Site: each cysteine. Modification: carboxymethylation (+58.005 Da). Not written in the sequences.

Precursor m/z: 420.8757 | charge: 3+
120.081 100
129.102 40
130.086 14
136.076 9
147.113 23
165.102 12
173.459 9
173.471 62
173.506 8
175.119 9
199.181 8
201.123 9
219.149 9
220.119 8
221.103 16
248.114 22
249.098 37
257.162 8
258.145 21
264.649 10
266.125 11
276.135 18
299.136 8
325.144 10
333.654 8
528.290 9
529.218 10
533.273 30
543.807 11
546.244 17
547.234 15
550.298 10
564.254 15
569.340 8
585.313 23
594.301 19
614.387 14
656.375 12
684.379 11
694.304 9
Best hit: QHPSNFQFQK
Certainty: 0.90
Alternatives: n/a
Modifications: none
Precursor mass error: +0.4 ppm
Matched intensity: 56%
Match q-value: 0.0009
Measured neutral mass: 1259.605 Da
Residues whose order the peaks leave open: Q1-H2, P3-N5, Q7-Q9
Matched peaks: 120.081 is immonium F; 129.102 is y1-H2O+; 130.086 is y1-NH3+; 147.113 is y1+; 248.114 is b2-H2O+; 249.098 is b2-NH3+; 257.162 is y2-H2O+; 258.145 is y2-NH3+; 266.125 is b2+; 276.135 is int FQ; 299.136 is int PSN; 533.273 is y4-NH3+; 546.244 is b5-H2O+; 547.234 is b5-NH3+; 550.298 is y4+; 564.254 is b5+; 694.304 is b6-NH3+

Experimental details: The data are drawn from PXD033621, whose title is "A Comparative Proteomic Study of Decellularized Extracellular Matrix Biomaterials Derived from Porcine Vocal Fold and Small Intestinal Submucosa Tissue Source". The origin of the sample is Sus scrofa. Experimental condition: material: vocal fold; treatment: decellularized. Protease: trypsin. The measurements were made on Orbitrap Fusion.